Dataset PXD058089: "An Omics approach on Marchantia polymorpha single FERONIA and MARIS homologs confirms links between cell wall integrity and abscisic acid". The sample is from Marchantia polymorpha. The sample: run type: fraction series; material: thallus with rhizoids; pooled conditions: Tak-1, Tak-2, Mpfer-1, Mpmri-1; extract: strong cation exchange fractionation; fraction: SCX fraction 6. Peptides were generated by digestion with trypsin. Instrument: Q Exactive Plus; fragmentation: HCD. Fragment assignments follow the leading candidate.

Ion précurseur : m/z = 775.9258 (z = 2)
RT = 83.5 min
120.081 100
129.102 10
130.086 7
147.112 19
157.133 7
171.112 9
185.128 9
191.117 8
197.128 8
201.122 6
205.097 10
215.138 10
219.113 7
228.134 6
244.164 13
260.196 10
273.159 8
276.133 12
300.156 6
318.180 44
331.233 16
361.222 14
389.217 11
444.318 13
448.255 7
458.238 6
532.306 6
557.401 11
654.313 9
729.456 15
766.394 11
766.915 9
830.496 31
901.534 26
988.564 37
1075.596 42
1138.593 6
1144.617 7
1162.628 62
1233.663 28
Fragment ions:
ion	m/z
y1	147.112
y2	260.196
y3	331.233
y4	444.318
y5	557.401
y8	830.496
y9	901.534
y10	988.564
y11	1075.596
y12	1162.628
y13	1233.663
b2	171.112
b3	318.180
b4	389.217
y1-H2O	129.102
y1-NH3	130.086
y12-H2O	1144.617
b5-H2O	458.238
a4	361.222
prec-H2O++	766.915
internal LA-CO	157.133
internal LA	185.128
internal FA-CO	191.117
internal GF	205.097
internal FA	219.113
internal GFA	276.133
F immonium	120.081
Leading candidate: LGFASSSATGDILAIK
Certainty: firm
Alternatives: none
Mods: none
Monoisotopic mass: 1549.8352 Da
Matched intensity: 84%
Backbone bonds with an ion: 12 of 15
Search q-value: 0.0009
Protein match: Photosystem I reaction center subunit VI, chloroplastic (AXG93_1838s1400, A0A176WF41)
Species: Marchantia polymorpha
Observed mass: 1549.837 Da
Cleavage: one end was not made by the enzyme
Stretches of unproven order: L1-G2, T9-D11